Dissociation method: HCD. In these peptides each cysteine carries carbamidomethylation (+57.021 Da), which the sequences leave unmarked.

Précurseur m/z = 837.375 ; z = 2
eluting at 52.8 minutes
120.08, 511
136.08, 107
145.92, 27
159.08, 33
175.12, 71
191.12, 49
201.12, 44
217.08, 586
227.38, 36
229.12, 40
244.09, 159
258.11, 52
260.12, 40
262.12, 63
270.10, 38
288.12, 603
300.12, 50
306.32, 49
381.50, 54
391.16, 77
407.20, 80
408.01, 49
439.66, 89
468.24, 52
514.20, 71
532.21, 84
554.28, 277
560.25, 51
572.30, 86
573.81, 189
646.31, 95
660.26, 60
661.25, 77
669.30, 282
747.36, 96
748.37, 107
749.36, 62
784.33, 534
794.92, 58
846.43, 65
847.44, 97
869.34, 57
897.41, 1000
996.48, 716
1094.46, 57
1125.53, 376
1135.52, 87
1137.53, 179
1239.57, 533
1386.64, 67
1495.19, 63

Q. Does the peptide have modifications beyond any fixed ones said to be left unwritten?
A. Modifications to report: none.

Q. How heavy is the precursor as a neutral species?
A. Computed: 1672.735 Da. Method: (m/z − 1.00728) × 2.

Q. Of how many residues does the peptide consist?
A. Residue count: 14.

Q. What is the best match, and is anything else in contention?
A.
- TDAFNEVIDDFMTR - secure

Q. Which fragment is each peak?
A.
y1 +R	175.12
y4 +FMT	554.28
y5 +D	669.30
y6 +D	784.33
y7 +I	897.41
y8 +V	996.48
y9 +E	1125.53
y10 +N	1239.57
y11 +F	1386.64
b2 +TD	217.08
b3 +A	288.12
b5-17	532.21
b6-18	660.26
b6-17	661.25
a3	260.12
internal-EV-28	201.12
internal-EV	229.12
internal-NE	244.09
internal-FN	262.12
internal-FNE	391.16
imm. F	120.08

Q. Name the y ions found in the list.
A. y1, y4, y5, y6, y7, y8, y9, y10 and y11.

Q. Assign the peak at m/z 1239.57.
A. m/z 1239.57 is due to y10, that is, the last 10 residues (NEVIDDFMTR), charge 1+.